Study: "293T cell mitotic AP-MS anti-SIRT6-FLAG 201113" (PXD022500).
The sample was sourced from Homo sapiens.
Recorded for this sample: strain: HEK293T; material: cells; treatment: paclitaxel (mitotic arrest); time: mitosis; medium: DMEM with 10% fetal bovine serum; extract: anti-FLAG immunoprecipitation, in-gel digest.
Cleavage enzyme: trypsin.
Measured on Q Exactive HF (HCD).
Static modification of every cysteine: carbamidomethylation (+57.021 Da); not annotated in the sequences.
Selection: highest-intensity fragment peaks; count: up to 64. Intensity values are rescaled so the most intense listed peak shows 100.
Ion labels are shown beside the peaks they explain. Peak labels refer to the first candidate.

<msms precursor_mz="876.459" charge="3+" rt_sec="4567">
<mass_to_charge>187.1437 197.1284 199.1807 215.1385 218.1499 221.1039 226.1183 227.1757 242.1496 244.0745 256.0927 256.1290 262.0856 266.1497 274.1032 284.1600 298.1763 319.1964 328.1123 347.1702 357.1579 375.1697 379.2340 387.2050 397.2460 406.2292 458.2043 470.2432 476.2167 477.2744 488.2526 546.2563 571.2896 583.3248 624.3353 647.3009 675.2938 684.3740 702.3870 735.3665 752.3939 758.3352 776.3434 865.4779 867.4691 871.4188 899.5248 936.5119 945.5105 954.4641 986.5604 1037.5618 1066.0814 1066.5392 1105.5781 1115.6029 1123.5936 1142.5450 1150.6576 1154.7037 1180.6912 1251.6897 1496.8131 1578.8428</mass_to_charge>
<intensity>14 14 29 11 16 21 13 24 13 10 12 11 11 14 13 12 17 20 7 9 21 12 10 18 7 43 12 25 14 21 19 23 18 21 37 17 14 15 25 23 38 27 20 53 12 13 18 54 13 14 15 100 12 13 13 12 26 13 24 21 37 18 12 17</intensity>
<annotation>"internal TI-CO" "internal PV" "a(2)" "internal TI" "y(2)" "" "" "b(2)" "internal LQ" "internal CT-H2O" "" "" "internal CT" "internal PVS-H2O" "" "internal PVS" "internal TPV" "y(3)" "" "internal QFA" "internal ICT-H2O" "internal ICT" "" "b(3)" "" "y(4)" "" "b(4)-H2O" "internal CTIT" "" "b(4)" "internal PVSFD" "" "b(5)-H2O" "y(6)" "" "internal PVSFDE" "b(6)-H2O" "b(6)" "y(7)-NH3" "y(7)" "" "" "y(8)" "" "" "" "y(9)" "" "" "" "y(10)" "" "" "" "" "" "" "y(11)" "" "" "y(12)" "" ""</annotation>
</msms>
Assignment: IICTITPVSFDETLTALQFASTAK, 99%
Elemental formula: C118H191N27O38S; Matched intensity: 63%; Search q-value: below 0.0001; Organism: Homo sapiens; Order not fixed by the main ion series: I5-T6, P7-E12, F19-A20, A23-K24